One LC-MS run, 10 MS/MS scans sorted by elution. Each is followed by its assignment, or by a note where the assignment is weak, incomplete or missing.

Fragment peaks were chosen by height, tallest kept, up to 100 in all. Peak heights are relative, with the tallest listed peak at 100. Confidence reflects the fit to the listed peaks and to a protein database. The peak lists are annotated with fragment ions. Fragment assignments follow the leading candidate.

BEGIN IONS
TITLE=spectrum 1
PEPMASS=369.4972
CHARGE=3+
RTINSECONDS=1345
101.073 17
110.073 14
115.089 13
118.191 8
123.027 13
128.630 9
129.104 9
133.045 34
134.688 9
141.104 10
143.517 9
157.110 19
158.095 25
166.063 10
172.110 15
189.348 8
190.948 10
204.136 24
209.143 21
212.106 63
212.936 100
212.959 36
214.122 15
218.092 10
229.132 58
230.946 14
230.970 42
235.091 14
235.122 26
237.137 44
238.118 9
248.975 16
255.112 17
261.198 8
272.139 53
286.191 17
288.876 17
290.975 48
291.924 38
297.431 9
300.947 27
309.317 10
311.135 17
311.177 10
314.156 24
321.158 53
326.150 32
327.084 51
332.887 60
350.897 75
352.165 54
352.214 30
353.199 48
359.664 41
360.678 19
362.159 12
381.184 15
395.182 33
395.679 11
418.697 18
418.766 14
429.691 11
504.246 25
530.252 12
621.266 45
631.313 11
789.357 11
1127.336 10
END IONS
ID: none found

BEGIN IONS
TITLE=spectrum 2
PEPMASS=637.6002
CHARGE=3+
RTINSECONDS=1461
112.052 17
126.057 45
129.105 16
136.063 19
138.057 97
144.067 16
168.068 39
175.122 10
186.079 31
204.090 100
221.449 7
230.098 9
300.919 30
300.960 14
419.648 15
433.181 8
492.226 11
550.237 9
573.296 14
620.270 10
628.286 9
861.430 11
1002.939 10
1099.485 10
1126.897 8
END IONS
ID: unassigned

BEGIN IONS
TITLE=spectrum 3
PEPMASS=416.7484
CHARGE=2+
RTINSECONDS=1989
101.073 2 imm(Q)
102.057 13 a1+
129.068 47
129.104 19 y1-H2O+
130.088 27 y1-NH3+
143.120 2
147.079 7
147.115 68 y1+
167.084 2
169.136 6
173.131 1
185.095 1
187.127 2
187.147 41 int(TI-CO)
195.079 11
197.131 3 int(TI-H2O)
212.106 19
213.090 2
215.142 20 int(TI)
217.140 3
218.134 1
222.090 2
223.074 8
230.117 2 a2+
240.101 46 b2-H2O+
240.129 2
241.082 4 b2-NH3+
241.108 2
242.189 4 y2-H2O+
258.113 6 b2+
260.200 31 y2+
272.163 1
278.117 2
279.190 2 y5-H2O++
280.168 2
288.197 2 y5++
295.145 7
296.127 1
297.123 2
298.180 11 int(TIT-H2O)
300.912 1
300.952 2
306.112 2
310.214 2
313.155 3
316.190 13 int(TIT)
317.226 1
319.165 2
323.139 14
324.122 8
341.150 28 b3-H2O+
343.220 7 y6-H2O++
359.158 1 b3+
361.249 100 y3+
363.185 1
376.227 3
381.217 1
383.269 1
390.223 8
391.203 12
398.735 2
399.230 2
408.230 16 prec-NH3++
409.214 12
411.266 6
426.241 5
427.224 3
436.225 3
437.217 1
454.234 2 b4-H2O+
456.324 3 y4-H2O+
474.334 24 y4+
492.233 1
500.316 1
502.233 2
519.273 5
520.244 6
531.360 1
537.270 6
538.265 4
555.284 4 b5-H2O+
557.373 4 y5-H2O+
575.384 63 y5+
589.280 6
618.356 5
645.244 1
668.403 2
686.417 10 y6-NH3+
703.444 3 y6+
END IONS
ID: EQTITIK
P(correct): 95%
Other possibilities: none
Molecular formula: C36H65N9O13
Cleavages seen: 6 of 6
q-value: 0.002

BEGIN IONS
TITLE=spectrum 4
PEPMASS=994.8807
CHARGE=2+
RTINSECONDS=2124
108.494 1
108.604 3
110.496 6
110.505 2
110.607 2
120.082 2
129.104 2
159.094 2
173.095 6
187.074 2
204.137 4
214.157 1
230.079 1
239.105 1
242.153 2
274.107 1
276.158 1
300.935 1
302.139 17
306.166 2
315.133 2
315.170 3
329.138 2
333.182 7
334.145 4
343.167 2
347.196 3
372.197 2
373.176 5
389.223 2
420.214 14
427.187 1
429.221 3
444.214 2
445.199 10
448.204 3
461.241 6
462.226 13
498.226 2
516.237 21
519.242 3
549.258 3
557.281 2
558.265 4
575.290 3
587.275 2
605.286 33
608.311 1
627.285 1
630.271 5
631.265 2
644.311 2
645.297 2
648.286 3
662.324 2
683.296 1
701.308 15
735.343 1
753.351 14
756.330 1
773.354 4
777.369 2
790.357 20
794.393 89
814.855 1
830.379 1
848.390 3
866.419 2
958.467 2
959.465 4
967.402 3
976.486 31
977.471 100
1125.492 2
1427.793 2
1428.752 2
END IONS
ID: no reliable match

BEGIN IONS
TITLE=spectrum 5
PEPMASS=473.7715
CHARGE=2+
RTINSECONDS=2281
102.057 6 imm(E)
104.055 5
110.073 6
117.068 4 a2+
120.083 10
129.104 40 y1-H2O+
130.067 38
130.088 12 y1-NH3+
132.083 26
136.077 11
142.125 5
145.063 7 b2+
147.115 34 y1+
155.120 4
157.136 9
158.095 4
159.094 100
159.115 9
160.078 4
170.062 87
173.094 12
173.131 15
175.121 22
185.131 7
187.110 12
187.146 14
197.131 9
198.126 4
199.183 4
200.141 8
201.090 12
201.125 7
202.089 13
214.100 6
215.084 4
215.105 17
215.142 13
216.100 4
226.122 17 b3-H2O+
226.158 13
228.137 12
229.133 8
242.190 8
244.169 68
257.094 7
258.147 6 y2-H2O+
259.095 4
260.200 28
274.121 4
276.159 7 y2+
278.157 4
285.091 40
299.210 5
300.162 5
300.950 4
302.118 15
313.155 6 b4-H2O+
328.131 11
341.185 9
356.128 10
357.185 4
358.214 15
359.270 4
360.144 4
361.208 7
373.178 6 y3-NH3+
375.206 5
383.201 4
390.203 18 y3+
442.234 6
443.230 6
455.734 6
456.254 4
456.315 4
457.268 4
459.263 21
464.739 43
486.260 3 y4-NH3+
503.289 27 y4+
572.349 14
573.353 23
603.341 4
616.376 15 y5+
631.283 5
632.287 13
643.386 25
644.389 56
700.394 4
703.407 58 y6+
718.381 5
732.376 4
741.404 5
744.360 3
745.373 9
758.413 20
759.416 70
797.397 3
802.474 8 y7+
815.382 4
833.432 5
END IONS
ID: GSVSILNEK
P(correct): 99%
Other possibilities: none
Molecular formula: C40H71N11O15
Cleavages seen: 7 of 8
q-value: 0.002
Likely interfering peptide: WDALTNPK/2 at m/z 472.75, with y2+ 244.169, b2+ 302.118, y3+ 358.214, y4+ 459.263, y5+ 572.349, y6+ 643.386, y7+ 758.413

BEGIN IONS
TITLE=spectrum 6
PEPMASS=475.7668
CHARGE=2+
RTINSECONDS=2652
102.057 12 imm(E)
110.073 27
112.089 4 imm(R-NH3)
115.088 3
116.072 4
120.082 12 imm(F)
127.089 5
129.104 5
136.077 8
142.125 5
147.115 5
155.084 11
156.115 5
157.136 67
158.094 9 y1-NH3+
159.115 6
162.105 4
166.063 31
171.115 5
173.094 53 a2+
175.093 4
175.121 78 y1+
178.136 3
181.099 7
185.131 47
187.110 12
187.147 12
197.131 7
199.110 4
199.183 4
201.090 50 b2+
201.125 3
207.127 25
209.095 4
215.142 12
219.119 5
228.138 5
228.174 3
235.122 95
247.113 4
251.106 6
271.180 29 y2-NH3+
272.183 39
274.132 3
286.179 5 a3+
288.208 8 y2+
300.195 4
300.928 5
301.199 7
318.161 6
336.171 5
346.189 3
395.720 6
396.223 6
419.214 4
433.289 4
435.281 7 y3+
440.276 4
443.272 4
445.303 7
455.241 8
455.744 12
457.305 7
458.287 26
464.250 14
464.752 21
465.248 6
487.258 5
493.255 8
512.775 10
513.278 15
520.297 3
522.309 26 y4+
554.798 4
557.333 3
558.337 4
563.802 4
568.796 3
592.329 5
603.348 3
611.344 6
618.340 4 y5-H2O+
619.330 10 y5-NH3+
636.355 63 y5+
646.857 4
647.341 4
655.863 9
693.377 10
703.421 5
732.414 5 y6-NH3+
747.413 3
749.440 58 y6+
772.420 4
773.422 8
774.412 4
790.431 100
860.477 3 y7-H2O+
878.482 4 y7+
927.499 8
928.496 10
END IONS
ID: AEINSFIR at M+1
P(correct): 90%
Other possibilities: none
Molecular formula: C42H68N12O13
Cleavages seen: 7 of 7

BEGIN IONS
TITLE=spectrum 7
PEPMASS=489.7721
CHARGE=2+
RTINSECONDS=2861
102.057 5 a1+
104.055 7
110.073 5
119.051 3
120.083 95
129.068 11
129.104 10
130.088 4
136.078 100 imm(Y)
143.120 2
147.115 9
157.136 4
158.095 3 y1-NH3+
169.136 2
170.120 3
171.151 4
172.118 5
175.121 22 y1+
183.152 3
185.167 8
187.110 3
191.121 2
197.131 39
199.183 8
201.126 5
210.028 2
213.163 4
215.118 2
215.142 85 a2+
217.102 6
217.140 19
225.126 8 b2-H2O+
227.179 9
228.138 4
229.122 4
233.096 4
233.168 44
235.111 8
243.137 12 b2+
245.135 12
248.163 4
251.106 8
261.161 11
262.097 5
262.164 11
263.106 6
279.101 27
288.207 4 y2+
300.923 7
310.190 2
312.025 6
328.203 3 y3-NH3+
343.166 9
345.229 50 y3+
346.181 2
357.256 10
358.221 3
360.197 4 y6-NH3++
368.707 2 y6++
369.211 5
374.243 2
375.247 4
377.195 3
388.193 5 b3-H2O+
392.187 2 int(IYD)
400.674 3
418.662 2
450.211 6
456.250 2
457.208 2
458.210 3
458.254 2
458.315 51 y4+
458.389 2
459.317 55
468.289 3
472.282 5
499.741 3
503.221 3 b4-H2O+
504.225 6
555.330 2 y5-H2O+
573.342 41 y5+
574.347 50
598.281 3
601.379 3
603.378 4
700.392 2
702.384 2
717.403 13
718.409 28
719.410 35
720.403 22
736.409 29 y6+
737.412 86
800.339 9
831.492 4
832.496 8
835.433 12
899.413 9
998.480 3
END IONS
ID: EIYDLGIR
P(correct): 98%
Other possibilities: none
Molecular formula: C44H71N11O14
Cleavages seen: 6 of 7
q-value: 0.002
Likely interfering peptide: MKVLVVSDNHGDR/3 at m/z 490.60, with y5+ 598.281, y7+ 800.339, y8+ 899.413, y9+ 998.480

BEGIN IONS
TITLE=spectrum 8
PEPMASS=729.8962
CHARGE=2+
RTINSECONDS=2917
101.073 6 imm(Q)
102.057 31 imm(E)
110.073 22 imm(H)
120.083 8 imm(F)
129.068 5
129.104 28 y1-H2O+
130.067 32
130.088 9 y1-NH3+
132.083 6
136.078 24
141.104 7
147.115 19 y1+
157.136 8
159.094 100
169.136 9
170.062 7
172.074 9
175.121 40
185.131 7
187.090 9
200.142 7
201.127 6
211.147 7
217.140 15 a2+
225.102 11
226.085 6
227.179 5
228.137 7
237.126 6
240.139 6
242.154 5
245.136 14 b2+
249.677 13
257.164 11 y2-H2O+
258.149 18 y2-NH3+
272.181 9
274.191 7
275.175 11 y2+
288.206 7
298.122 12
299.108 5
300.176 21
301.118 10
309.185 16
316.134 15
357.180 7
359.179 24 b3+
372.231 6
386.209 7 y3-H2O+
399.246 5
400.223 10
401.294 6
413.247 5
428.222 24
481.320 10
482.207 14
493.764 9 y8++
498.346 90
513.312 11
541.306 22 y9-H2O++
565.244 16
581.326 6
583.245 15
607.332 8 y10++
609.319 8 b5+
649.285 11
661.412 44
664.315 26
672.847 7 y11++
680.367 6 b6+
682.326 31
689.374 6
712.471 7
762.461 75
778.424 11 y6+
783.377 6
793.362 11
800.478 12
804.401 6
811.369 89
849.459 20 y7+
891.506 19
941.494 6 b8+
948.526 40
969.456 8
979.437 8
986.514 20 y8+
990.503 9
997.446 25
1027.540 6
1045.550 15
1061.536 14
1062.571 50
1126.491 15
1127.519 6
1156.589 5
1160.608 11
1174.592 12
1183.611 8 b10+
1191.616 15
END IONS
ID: LMNLHAFNLEQK at M+1
P(correct): 90%
Other possibilities: none
Molecular formula: C65H104N18O18S
Cleavages seen: 9 of 11
Likely interfering peptide: HSQETVEWENGETYPLIR/3 at m/z 730.03, with y1+ 175.121, b2+ 225.102, y2+ 288.206, y3+ 401.294, b4+ 482.207, y4+ 498.346, y5+ 661.412, b6+ 682.326, y6+ 762.461, b7+ 811.369, y7+ 891.506, y8+ 948.526, b8+ 997.446, y9+ 1062.571, b9+ 1126.491, y10+ 1191.616

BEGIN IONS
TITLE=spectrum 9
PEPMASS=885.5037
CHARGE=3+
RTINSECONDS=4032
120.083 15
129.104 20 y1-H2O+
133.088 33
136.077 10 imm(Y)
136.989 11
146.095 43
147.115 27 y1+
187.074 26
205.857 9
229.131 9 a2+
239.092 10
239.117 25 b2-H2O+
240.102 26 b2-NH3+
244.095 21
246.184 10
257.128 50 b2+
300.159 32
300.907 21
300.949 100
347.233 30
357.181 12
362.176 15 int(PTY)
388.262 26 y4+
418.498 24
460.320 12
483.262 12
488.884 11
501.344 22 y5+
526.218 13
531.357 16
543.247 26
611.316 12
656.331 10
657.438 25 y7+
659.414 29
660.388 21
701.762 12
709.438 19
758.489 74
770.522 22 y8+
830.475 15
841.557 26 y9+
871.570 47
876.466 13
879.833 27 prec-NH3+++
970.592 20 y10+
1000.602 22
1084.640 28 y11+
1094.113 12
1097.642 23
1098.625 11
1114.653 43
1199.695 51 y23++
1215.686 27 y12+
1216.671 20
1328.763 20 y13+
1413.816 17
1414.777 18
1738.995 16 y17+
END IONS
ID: QQPTYIGKPEAIIMNEALGVIGLAK
P(correct): 99%
Other possibilities: none
Molecular formula: C120H200N30O35S
Cleavages seen: 12 of 24
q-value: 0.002

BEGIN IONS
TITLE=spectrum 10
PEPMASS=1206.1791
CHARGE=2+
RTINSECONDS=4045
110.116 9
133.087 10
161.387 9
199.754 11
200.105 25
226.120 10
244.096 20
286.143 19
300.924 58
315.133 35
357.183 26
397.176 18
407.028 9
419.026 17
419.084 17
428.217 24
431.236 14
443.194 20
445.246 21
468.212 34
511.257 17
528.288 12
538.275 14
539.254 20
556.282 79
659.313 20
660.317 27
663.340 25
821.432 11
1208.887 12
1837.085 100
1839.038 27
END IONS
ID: no peptide assigned

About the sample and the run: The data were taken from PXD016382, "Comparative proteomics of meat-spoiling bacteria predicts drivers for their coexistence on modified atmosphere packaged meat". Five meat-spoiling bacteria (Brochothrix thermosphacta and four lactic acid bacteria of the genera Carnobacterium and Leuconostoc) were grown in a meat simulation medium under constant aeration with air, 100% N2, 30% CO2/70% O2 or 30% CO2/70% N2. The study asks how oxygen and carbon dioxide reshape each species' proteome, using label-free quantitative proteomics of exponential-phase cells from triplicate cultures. Conditions of this sample: material: bacterial cells; medium: meat simulation medium; time: exponential growth phase. Enzyme: trypsin. Spectra were recorded on Q Exactive HF-X using HCD fragmentation.